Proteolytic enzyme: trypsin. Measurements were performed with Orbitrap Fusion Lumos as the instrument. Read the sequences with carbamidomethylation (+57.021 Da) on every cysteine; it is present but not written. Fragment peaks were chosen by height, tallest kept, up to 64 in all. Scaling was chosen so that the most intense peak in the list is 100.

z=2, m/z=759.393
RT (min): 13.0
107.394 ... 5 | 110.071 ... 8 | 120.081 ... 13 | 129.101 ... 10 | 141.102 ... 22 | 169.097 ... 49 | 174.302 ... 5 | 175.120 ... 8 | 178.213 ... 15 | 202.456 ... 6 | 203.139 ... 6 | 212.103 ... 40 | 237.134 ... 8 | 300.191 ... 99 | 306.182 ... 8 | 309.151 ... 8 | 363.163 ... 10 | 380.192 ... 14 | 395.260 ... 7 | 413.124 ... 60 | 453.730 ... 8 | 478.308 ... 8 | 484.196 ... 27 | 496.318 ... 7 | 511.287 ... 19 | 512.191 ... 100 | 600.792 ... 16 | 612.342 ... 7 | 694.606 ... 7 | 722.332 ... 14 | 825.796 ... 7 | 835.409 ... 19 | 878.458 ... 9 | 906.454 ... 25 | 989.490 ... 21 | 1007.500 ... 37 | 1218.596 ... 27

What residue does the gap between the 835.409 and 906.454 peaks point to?
Between the peaks lies a gap of 71.045, matching alanine (A), for which the residue mass is 71.037.

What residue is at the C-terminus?
It is leucine or isoleucine (L/I).

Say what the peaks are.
{"203.139": "y2", "300.191": "y3", "511.287": "y5", "612.342": "y6", "413.124": "b3", "512.191": "b4", "722.332": "b6", "835.409": "b7", "906.454": "b8", "453.730": "b8++", "1007.500": "b9", "1218.596": "b11", "989.490": "b9-H2O", "600.792": "b11-H2O++", "484.196": "a4", "878.458": "a8", "141.102": "int PA-CO", "169.097": "int PA", "212.103": "int PN", "237.134": "int HV", "380.192": "int PNPA", "110.071": "imm. H"}

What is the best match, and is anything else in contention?
1. CDHVPLLATPNPAL (99%)

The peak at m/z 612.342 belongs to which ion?
The peak at m/z 612.342 comes from y6, that is, the last 6 residues (TPNPAL), charge 1+.

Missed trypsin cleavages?
It has none.

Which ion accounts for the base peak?
Ion: b4. m/z: 512.191. Corresponds to the first 4 residues (CDHV), charge 1+.